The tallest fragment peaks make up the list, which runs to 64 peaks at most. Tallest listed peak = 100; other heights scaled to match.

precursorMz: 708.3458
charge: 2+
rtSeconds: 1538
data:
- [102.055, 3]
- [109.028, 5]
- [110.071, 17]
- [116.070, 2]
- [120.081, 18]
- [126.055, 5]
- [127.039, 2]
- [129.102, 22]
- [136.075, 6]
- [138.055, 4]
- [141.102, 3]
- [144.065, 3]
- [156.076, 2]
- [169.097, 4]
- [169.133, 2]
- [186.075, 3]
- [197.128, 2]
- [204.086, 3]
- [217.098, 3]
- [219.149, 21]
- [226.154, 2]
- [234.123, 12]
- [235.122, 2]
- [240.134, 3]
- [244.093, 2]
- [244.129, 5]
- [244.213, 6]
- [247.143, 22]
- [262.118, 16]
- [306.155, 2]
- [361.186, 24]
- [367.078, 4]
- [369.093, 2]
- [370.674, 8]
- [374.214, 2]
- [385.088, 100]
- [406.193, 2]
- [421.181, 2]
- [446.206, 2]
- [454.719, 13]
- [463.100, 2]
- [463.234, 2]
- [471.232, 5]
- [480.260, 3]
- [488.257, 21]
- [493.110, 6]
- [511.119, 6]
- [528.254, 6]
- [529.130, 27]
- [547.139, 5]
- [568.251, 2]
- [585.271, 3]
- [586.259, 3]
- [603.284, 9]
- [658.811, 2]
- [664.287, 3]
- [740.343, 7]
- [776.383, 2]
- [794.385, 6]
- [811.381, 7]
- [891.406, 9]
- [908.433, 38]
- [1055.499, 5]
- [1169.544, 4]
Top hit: VFNFPAHDGAARN (99%)
Mass error: +2.0 ppm; Bonds covered: 8 of 12; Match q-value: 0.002; Protein match: Uncharacterized protein LOC103513319 (LOC103513319, A0A1S3D806); Location: 61-73; Precursor neutral mass: 1414.677 Da
Peak assignments:
488.257: y5+
603.284: y6+
740.343: y7+
370.674: y7++
811.381: y8+
406.193: y8++
908.433: y9+
454.719: y9++
1055.499: y10+
528.254: y10++
1169.544: y11+
585.271: y11++
658.811: y12++
247.143: b2+
361.186: b3+
471.232: y5-NH3+
586.259: y6-NH3+
891.406: y9-NH3+
446.206: y9-NH3++
219.149: a2+
141.102: int(PA-CO)
169.097: int(PA)
234.123: int(FN-CO)
244.093: int(DGA)
262.118: int(FN)
306.155: int(PAH)
421.181: int(PAHD)
110.071: imm H
120.081: imm F

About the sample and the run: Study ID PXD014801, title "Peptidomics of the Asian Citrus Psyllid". The sample derives from Diaphorina citri. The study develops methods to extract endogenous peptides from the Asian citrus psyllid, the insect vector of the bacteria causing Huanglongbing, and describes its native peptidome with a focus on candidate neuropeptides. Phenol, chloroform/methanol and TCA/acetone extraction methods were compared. The analysis was done without digesting the sample with a protease. Spectra from Orbitrap Fusion Lumos.